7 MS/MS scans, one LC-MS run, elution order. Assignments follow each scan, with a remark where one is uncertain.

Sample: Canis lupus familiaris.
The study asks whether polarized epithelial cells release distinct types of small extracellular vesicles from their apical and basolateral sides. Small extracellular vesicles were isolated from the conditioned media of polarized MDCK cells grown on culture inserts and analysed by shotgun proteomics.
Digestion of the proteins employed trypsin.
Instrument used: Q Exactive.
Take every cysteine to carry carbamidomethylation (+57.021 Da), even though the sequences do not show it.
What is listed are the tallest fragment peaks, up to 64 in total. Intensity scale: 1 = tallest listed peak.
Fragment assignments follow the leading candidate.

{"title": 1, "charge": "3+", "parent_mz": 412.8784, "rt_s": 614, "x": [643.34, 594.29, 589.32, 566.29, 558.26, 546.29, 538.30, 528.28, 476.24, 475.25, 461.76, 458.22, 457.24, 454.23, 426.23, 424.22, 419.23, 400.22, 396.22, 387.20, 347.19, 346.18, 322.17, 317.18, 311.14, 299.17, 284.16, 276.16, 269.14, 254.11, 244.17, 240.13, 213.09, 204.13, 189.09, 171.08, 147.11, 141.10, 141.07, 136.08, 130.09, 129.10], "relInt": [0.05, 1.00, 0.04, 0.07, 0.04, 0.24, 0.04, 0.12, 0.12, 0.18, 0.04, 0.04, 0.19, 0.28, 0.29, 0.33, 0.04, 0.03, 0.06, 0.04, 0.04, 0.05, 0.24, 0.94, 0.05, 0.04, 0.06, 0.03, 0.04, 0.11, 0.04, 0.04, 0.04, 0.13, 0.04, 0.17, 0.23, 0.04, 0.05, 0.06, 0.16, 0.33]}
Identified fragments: no assignments
Best hit: no reliable match
Neutral mass: 1235.613 Da

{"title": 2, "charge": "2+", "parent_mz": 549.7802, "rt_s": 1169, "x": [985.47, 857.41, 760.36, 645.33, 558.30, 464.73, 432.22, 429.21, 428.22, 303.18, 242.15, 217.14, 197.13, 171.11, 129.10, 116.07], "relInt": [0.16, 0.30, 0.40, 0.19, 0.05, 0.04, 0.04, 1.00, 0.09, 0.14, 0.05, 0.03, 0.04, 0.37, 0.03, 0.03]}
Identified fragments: no assignments
Best hit: no reliable match
Neutral mass: 1097.546 Da

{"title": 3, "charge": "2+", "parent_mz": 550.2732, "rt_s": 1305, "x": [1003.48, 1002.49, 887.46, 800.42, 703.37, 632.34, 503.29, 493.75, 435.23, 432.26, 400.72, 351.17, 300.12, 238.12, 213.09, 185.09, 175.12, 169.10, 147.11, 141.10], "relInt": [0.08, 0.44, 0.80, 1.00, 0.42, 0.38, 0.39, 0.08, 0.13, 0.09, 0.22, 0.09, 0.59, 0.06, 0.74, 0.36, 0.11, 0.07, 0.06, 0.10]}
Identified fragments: 175.12 [y1 +R], 800.42 [y8], 400.72 [y8^2], 887.46 [y9 +S], 213.09 [b2 +DP], 300.12 [b3 +S], 435.23 [y9-H2O^2], 185.09 [a2]
Best hit: DPSGSVGLDPR - 30%
Neutral mass: 1098.532 Da

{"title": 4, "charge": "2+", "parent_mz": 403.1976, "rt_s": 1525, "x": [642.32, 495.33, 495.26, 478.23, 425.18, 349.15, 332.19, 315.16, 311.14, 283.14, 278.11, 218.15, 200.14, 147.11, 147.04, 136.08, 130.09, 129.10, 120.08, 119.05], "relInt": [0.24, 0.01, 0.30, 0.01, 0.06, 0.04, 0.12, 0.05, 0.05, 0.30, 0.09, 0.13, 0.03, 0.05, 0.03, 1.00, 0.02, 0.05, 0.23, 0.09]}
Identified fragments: no assignments
Best hit: unassigned
Neutral mass: 804.381 Da

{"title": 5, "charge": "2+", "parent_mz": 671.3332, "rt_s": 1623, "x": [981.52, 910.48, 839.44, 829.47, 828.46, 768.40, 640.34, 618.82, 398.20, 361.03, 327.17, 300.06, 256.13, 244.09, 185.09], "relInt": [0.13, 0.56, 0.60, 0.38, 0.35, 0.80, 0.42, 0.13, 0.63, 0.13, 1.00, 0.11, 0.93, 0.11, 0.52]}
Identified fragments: no assignments
Best hit: none found
Neutral mass: 1340.652 Da

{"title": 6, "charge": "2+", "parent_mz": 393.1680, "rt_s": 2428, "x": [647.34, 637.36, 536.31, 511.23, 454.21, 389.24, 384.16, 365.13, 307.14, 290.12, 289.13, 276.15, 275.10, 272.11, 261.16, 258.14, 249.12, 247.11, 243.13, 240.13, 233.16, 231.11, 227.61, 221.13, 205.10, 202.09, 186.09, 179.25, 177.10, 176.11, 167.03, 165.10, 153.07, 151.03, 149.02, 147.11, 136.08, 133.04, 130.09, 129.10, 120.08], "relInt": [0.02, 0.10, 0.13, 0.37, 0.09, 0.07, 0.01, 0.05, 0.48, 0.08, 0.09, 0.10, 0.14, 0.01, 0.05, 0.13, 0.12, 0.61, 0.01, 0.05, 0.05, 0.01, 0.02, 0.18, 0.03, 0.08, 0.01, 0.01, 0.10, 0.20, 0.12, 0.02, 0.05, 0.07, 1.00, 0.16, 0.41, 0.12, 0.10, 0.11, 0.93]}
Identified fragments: no assignments
Best hit: none found
Neutral mass: 784.321 Da

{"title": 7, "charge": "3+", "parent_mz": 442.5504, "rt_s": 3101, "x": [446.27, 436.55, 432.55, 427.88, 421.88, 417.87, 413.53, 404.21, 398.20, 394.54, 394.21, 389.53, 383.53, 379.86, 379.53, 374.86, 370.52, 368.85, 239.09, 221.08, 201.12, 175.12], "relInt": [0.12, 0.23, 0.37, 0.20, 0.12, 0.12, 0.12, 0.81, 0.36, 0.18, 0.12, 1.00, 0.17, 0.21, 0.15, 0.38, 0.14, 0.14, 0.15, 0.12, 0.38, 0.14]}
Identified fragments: no assignments
Best hit: none found
Neutral mass: 1324.629 Da